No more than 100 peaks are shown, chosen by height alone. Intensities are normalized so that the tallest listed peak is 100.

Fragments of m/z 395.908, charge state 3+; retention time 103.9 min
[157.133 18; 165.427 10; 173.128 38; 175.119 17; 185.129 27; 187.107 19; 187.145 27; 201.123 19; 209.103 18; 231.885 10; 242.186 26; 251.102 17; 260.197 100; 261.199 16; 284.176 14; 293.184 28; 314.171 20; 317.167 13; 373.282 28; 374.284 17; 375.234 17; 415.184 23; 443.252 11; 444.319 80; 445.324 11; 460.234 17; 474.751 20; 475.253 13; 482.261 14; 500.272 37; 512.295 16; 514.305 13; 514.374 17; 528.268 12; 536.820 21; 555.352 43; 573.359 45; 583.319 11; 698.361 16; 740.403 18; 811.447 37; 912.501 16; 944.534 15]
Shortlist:
1. LKEELEALLK - secure, 99%
PTMs: none; Formula: C54H96N12O17; Theoretical neutral mass: 1184.7016 Da; Matched intensity: 52%; Cleavages seen: 7 of 9; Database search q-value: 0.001; Protein: C4-type zinc ribbon domain-containing protein (aq_1223, O67273); Organism: Aquifex aeolicus; Order not fixed by the main ion series: L9-K10
Peak assignments: 157.133 internal AL-CO | 185.129 internal AL | 187.145 y3++ | 242.186 b2 | 260.197 y2 | 261.199 y2 isotope | 314.171 internal LEA | 373.282 y3 | 444.319 y4 | 445.324 y4 isotope | 482.261 b4-H2O | 500.272 b4 | 536.820 y9++ | 555.352 y5-H2O | 573.359 y5 | 944.534 y8

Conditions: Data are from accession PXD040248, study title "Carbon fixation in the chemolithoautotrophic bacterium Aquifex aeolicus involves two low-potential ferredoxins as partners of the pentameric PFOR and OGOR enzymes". organism=Aquifex aeolicus. Sample details: strain: VF5; material: cells; medium: SME mineral medium with thiosulfate under H2/CO2; time: late exponential phase; extract: total protein extract (5% SDS), S-Trap digestion. The proteins had been digested by trypsin. Spectra were recorded on Q Exactive using HCD fragmentation.